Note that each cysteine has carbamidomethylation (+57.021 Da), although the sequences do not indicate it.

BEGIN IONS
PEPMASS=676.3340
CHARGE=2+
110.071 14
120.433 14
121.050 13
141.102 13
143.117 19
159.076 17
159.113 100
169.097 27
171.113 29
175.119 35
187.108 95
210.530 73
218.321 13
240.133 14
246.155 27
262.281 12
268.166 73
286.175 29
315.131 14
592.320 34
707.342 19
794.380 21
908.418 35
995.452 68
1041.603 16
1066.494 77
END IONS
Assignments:
175.119: y_1
246.155: y_2
592.320: y_5
707.342: y_6
794.380: y_7
908.418: y_8
995.452: y_9
1066.494: y_10
187.108: b_2
286.175: b_3
169.097: b_2-H2O
268.166: b_3-H2O
159.113: a_2
143.117: int(VA-CO)
159.076: int(AS)
171.113: int(VA)
315.131: int(DQA)
Ranked matches:
* VSVASNSDQAFAR: 99%
Chemical formula: C56H90N18O21
Error: +0.5 ppm
Cleavages seen: 9 of 12
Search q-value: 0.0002
Protein: Response regulator (pilH, Q0KDN6)

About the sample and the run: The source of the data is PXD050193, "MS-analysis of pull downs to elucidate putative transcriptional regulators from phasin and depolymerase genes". The sample derives from Cupriavidus necator H16. Sample details: strain: Re2058/pCB113 (derived from H16); material: promoter pull-down eluate from crude protein extract; medium: mineral salts medium with canola oil and urea; treatment: promoter DNA pull-down. Protein cleavage by trypsin. Tandem mass spectra were obtained on Q Exactive HF. Where isotope peaks gave a fragment's charge, it was converted to its singly charged m/z.